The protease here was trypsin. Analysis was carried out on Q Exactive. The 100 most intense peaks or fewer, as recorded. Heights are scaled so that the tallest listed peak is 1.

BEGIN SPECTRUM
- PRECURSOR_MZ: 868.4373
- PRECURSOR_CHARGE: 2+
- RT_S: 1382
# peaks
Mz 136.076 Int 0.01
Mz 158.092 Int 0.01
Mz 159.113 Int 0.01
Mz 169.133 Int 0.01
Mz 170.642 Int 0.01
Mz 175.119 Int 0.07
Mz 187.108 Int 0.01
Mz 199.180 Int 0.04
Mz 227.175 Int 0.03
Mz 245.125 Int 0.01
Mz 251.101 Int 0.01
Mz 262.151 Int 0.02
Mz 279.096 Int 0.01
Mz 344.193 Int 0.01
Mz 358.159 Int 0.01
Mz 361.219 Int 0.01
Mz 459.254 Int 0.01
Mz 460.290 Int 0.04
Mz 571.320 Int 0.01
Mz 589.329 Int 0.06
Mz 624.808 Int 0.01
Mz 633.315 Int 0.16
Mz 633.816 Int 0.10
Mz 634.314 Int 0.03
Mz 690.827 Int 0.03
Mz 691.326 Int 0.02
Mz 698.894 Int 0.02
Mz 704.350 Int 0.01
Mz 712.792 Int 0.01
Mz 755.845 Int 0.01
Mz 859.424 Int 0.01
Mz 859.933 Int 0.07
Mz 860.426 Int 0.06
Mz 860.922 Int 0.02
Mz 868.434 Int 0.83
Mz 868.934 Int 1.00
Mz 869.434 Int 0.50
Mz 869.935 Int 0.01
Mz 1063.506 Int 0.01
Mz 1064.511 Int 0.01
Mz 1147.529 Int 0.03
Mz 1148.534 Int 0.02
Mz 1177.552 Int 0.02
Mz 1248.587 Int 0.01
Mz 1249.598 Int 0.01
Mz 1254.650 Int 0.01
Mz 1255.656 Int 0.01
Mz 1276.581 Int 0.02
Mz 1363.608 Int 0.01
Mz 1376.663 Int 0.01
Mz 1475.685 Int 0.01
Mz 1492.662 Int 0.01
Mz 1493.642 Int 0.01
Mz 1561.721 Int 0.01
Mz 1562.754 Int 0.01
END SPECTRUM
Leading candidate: ILEDANGYRDEVVSR [0.99]
Chemical formula: C73H118N22O27; Monoisotopic mass: 1734.8537 Da; Precursor mass error: +3.7 ppm
Peaks accounted for:
parent^2+ isotope 868.934
parent^2+ 868.434
parent^2+ 2nd isotope 869.434
y11^2+ 633.315
y11^2+ isotope 633.816
y1 175.119
y5 589.329
y4 460.290
a2 199.180
b10 1147.529
y11^2+ 2nd isotope 634.314
b2 227.175
y12^2+ 690.827
y12^2+ isotope 691.326
b10 isotope 1148.534
y2 262.151
b11 1276.581
y10-NH3 1177.552
y11-NH3^2+ 624.808
y11-NH3 1248.587
y6 704.350
y12-NH3 1363.608
parent-H2O^2+ 859.424
y2-NH3 245.125
y11-NH3 isotope 1249.598
y3 361.219
y13-NH3 1492.662
y9-NH3 1063.506
y1-NH3 158.092
y9-NH3 isotope 1064.511
parent^2+ 3rd isotope 869.935
y5-H2O 571.320
LED internal 358.159
VS internal 187.108
y3-NH3 344.193
Y immonium 136.076
VS-CO internal 159.113